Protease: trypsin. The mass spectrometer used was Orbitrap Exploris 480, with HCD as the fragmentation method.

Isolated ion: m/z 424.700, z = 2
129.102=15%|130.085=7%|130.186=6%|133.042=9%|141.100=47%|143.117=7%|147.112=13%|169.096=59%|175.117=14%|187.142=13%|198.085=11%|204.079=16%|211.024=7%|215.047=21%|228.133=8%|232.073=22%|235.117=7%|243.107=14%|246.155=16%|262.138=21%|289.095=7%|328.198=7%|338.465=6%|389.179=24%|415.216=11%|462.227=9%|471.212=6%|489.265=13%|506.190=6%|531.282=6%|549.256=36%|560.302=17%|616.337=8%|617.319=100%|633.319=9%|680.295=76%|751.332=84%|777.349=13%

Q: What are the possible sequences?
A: AC(+57.02)GANLDK, 99%

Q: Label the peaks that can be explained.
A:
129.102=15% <y1-H2O>|130.085=7% <y1-NH3>|130.186=6% <?>|133.042=9% <imm(C(cam))>|141.100=47% <?>|143.117=7% <?>|147.112=13% <y1>|169.096=59% <?>|175.117=14% <?>|187.142=13% <?>|198.085=11% <?>|204.079=16% <a2>|211.024=7% <?>|215.047=21% <?>|228.133=8% <?>|232.073=22% <b2>|235.117=7% <?>|243.107=14% <internal GAN>|246.155=16% <?>|262.138=21% <y2>|289.095=7% <b3>|328.198=7% <?>|338.465=6% <?>|389.179=24% <y7^2+>|415.216=11% <?>|462.227=9% <?>|471.212=6% <?>|489.265=13% <y4>|506.190=6% <?>|531.282=6% <?>|549.256=36% <?>|560.302=17% <y5>|616.337=8% <?>|617.319=100% <y6>|633.319=9% <?>|680.295=76% <?>|751.332=84% <?>|777.349=13% <y7>

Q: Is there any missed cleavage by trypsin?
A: Zero missed sites.

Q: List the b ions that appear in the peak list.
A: b2 and b3.

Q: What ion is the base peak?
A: mz=617.319; ion=y6; description=the last 6 residues (GANLDK), charge 1+

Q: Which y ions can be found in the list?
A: y1, y2, y4, y5, y6 and y7.